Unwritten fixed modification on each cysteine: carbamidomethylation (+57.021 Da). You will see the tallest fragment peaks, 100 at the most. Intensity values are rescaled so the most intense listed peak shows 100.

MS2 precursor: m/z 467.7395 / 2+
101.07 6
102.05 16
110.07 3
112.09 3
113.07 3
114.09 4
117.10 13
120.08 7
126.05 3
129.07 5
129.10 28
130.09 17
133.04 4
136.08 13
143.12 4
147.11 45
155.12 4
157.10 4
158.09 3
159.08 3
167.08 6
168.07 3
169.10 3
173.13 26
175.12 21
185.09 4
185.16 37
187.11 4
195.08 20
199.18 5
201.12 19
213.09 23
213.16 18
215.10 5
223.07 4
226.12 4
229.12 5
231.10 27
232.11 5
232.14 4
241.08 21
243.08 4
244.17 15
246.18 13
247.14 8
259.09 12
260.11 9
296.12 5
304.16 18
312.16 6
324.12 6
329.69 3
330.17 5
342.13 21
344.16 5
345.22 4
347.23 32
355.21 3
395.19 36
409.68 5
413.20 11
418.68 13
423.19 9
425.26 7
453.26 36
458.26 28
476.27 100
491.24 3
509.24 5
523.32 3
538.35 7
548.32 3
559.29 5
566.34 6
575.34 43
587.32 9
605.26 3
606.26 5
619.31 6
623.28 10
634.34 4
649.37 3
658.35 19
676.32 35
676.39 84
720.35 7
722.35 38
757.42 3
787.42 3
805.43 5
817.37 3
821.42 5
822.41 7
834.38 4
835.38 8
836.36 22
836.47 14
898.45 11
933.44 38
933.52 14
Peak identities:
147.11	y1 +K
246.18	y2 +V
347.23	y3 +T
476.27	y4 +E
575.34	y5 +V
676.39	y6 +T
805.43	y7 +E
259.09	b2 +EE
129.10	y1-H2O
130.09	y1-NH3
458.26	y4-H2O
329.69	y6-H2O²⁺
787.42	y7-H2O
241.08	b2-H2O
342.13	b3-H2O
102.05	a1
231.10	a2
312.16	internal ETV-H2O
330.17	internal ETV
Potential peptides:
- EETVETVK (high)
PTMs: none
Molecular formula: C39H67N9O17
Calculated mass: 933.4655 Da
Error: -1.1 ppm
Matched intensity: 39%
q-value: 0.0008
Measured neutral mass: 933.464 Da
Stretches of unproven order: none

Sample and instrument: The analysed material came from Nicotiana benthamiana. Experimental condition: material: leaf nuclear fractions and isolated Cajal bodies; extract: fluorescence-activated sorted nuclei and particles, crosslink reversed; method: label-free, Orbitrap Exploris 480, top20 HCD; pooled peak list. Peptides were generated by digestion with trypsin. These are deconvoluted peaks, so an ion of higher charge, the precursor included, can appear at its 1+ m/z.